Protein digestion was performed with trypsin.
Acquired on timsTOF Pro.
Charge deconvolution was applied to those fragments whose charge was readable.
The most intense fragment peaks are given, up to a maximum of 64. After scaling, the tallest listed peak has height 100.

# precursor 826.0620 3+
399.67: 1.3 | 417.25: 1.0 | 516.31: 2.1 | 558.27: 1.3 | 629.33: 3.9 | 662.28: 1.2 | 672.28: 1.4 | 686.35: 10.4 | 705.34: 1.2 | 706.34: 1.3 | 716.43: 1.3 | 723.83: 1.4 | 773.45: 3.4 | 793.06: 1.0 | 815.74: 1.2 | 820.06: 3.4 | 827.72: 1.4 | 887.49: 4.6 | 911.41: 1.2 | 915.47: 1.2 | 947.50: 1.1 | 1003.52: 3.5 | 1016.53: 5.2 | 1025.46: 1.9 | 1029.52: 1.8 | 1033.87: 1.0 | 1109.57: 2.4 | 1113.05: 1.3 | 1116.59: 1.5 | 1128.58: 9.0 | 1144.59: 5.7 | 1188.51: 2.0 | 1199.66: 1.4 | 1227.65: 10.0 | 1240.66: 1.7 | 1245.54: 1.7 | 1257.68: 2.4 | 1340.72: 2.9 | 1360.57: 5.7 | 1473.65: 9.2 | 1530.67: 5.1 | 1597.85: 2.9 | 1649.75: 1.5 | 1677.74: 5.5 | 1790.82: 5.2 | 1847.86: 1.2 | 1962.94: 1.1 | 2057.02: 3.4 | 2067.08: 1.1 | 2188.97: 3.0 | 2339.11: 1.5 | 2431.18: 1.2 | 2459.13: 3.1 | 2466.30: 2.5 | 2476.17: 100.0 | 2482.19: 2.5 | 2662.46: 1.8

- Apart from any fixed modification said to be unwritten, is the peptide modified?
  Negative.

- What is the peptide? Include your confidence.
  HDFNFHINYGDLGFLGPEDLR
Confidence: 0.99
Other possibilities: none

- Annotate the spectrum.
  y5 at 629.33, y6 at 686.35, y9 at 1003.52, y10 at 1116.59, y17 at 1962.94, y20 at 2339.11, b6^2 at 399.67, b7 at 911.41, b8 at 1025.46, b9 at 1188.51, b10 at 1245.54, b11 at 1360.57, b12 at 1473.65, b13 at 1530.67, b14 at 1677.74, b15 at 1790.82, b16 at 1847.86, b19 at 2188.97, b11-NH3^2 at 672.28, a14 at 1649.75, p-H2O^3 at 820.06, p at 2476.17